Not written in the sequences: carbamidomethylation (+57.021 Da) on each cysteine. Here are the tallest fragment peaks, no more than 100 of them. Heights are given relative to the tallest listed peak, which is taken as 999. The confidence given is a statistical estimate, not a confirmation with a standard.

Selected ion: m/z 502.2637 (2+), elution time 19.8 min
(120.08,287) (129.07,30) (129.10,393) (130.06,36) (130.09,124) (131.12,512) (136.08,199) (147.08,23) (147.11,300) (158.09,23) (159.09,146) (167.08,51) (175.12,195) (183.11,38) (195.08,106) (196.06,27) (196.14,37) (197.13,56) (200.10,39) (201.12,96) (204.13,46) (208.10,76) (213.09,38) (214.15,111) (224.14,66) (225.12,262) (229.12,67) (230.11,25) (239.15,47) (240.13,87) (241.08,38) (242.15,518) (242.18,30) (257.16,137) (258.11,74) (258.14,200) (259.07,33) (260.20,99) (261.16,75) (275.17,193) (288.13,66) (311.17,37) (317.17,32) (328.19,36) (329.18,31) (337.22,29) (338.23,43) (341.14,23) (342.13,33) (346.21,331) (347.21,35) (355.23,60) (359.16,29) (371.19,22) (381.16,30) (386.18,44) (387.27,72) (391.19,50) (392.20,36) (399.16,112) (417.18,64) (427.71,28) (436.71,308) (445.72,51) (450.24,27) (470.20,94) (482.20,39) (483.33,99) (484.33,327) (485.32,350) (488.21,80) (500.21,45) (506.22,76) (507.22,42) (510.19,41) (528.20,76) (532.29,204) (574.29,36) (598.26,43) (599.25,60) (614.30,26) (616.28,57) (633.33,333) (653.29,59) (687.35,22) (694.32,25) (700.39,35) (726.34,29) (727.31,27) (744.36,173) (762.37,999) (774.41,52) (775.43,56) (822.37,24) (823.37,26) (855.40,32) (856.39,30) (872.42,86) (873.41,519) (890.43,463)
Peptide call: IQETWAQK
Match probability: 0.99
Runners-up: -
Modified residues: none
Chemical formula: C45H70N12O14
Precursor neutral mass: 1002.513 Da
Residues the ladder does not order: none
Fragment matches:
- y1, 147.11
- y2, 275.17
- y3, 346.21
- y4, 532.29
- y5, 633.33
- y5^2, 317.17
- y6, 762.37
- y7, 890.43
- y7^2, 445.72
- b2, 242.15
- b3, 371.19
- y1-18, 129.10
- y1-17, 130.09
- y2-18, 257.16
- y2-17, 258.14
- y3-18, 328.19
- y3-17, 329.18
- y6-18, 744.36
- y7-18, 872.42
- y7-17, 873.41
- y7-18^2, 436.71
- b2-18, 224.14
- b2-17, 225.12
- a2, 214.15
- internal AQ, 200.10
- internal QE, 258.11
- internal TW, 288.13
- internal WAQ, 386.18
- internal ETW-18, 399.16
- internal ETW, 417.18
- internal ETWA, 488.21
- immonium W, 159.09

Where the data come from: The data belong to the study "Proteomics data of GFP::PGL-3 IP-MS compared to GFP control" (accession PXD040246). This one is from Caenorhabditis elegans. Recorded for this sample: material: embryos; treatment: heat stress (26 °C); extract: GFP-Trap immunoprecipitation. Digestion protease: trypsin. Precursors were fragmented using HCD; instrument: Orbitrap Exploris 480.